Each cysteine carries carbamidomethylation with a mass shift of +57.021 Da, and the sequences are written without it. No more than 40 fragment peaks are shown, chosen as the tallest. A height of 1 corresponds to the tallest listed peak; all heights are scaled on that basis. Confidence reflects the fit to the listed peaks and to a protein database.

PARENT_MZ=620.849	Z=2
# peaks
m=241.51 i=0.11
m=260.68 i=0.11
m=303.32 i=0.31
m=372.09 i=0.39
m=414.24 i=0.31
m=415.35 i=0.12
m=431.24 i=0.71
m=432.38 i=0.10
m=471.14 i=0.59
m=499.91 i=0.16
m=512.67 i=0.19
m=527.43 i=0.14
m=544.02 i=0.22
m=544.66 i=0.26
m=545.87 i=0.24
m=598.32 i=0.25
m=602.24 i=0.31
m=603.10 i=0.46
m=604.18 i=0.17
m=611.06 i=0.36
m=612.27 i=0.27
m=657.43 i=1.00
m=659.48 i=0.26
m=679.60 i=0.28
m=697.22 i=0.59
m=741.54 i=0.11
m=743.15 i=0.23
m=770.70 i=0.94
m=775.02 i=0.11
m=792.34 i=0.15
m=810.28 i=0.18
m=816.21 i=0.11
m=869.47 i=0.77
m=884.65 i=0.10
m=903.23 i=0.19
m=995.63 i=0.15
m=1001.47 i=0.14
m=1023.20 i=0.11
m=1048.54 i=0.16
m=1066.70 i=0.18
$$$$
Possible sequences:
* [Acetyl]-EAEVLLLQQR | strong
Modified residues: acetylation on the N-terminus | Elemental formula: C54H93N15O18 | Calculated mass: 1239.6823 Da | Matched intensity: 54% | Bonds covered: 8 of 9 | Protein: Periplakin (PPL, O60437) | Location: 1028-1037 | Order not shown by the fragments: E1-A2
Peak identities: [(303.32, "y2"), (372.09, "b3"), (431.24, "y3"), (432.38, "y3 iso1"), (471.14, "b4"), (499.91, "y8^2"), (657.43, "y5"), (697.22, "b6"), (770.70, "y6"), (792.34, "b7-H2O"), (810.28, "b7"), (869.47, "y7"), (1048.54, "b9-H2O"), (1066.70, "b9")]

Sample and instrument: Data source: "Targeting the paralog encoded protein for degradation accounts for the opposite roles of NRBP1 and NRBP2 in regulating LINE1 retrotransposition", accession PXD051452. Sampled organism(s): Homo sapiens. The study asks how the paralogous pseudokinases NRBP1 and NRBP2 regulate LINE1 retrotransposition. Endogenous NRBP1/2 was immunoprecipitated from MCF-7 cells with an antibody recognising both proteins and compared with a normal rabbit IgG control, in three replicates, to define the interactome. Sample conditions: strain: MCF-7; material: cells; extract: immunoprecipitate, in-gel trypsin digest. Protease: trypsin. Low-resolution MS/MS; allow 0.5 m/z on fragment masses.